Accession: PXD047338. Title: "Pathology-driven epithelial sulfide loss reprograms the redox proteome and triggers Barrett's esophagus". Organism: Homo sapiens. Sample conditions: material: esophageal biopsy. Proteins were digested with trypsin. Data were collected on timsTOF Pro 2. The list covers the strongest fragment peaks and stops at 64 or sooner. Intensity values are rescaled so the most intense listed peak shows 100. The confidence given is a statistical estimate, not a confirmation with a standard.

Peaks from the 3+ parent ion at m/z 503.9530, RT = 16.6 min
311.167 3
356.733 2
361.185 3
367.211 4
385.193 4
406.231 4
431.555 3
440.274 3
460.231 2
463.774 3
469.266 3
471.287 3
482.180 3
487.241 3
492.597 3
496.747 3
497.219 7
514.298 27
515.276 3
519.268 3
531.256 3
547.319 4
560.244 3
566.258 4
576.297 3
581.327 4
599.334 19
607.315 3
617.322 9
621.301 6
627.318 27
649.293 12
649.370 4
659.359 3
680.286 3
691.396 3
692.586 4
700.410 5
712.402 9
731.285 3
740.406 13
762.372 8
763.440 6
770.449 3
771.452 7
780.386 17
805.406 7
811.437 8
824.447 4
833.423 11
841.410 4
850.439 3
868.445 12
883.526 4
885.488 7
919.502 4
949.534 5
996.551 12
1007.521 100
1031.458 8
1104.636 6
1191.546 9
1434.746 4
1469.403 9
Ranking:
#1 NNREILAGKPAAQK (0.90)
Mods: none
Chemical formula: C64H112N22O20
Bond coverage: 6 of 13
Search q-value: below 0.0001
From protein: Syntaxin-10 (STX10, O60499)
Observed mass: 1508.837 Da
Fragment matches:
627.32  b5
514.30  y5
740.41  b6
996.55  b9
811.44  b7
497.22  b4-NH3
385.19  b3
883.53  y9
547.32  b10^2
406.23  b7^2
850.44  b8-H2O
770.45  y8
Likely co-fragmented peptide: ARYEEIAR [z=2] - y5 617.32, b5 649.29, b6 762.37, y6 780.39